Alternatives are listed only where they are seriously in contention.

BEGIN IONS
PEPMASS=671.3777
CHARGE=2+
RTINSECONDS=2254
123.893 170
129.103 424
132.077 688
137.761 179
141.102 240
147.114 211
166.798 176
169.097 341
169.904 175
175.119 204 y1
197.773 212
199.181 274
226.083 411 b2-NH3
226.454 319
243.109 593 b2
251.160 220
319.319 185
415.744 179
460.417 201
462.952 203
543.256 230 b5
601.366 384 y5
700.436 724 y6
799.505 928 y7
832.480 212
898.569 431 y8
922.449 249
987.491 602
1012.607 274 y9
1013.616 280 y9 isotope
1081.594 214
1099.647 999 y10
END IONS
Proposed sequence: NQSNVVVIEALR
Probability: 99%
PTMs: none; Elemental formula: C57H100N18O19; Precursor mass error: -0.3 ppm; Intensity explained: 49%; Observed mass: 1340.741 Da

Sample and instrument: The sample: organism: Mycobacterium smegmatis; material: cell lysate immunoprecipitate; treatment: anti-FLAG pull-down; time: 12 h growth. Protein digestion was performed with trypsin. Setup: orbitrap, HCD.